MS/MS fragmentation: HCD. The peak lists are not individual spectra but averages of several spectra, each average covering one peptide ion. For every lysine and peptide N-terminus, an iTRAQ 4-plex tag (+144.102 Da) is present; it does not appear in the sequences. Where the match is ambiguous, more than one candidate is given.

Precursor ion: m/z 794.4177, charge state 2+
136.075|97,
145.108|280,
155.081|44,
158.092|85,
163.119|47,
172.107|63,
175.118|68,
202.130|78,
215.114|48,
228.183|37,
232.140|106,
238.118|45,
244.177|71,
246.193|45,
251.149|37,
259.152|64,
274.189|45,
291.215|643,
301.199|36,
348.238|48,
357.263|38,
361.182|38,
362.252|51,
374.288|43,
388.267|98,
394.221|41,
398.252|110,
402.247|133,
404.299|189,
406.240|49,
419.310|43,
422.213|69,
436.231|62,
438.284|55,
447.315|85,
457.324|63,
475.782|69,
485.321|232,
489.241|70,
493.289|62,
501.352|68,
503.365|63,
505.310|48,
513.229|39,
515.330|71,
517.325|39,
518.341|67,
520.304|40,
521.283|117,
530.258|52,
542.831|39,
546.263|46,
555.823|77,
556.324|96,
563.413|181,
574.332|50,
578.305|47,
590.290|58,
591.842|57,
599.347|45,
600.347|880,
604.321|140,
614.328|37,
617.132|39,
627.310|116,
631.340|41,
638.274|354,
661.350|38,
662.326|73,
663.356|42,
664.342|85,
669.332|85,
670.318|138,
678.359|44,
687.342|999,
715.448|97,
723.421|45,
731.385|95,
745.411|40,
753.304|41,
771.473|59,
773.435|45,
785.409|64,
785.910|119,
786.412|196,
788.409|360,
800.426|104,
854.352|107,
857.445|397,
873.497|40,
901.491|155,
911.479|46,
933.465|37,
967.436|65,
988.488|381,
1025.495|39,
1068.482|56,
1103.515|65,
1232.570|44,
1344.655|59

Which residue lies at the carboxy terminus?
Arginine, symbol R.

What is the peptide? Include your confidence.
1) VLQDMGLPTGAEGR - confident

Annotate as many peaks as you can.
145.108: tag ion, 158.092: y_1-17, 175.118: y_1, 215.114: y_2-17, 232.140: y_2, 244.177: b_1, 357.263: b_2, 361.182: y_3, 457.324: a_3, 485.321: b_3, 489.241: y_5, 513.229: internal PTGAEG, 590.290: y_6, 600.347: b_4, 669.332: y_7-18, 670.318: y_7-17, 687.342: y_7, 731.385: b_5, 785.409: prec-18^2+, 785.910: prec-17^2+, 786.412: prec-17^2+ M+1, 788.409: b_6, 800.426: y_8, 857.445: y_9, 873.497: a_7, 901.491: b_7, 988.488: y_10, 1103.515: y_11, 1344.655: y_13

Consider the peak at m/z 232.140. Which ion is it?
Ion: y_2. m/z: 232.140. Corresponds to the last 2 residues (GR), charge 1+.

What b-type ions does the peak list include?
b1, b2, b3, b4, b5, b6 and b7.

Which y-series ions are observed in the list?
y1, y2, y3, y5, y6, y7, y8, y9, y10, y11 and y13.